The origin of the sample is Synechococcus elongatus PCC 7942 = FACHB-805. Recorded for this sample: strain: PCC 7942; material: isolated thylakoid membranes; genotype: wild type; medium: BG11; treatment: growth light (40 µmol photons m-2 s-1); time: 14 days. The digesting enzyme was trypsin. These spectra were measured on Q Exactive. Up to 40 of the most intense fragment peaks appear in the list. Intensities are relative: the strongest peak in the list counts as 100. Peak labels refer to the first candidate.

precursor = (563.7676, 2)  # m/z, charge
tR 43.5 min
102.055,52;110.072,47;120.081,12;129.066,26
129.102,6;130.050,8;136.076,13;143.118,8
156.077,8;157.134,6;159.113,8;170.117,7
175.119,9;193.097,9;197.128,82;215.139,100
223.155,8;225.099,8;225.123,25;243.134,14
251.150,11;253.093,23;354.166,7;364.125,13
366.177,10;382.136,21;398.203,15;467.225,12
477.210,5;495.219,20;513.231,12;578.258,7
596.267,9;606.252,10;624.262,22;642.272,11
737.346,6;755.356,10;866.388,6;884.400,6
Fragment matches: 102.055 (a1) | 110.072 (imm(H)) | 130.050 (y1-H2O) | 215.139 (a2) | 223.155 (internal HI-CO) | 225.099 (internal DH-CO) | 225.123 (b2-H2O) | 243.134 (b2) | 251.150 (internal HI) | 253.093 (internal DH) | 354.166 (b3-H2O) | 364.125 (internal EDH-H2O) | 366.177 (internal DHI) | 382.136 (internal EDH) | 398.203 (y3) | 495.219 (y4-H2O) | 513.231 (y4) | 624.262 (y5-H2O) | 642.272 (y5) | 737.346 (y6-H2O) | 755.356 (y6) | 866.388 (b7) | 884.400 (y7)
Ranking: {"EIELEDHIE": "high"}
Formula: C48H75N11O20; Monoisotopic mass: 1125.5190 Da; Error: +1.5 ppm; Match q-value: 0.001; Observed mass: 1125.521 Da; Cleavage: one end was not made by the enzyme; Residues whose order the peaks leave open: E1-I2, I8-E9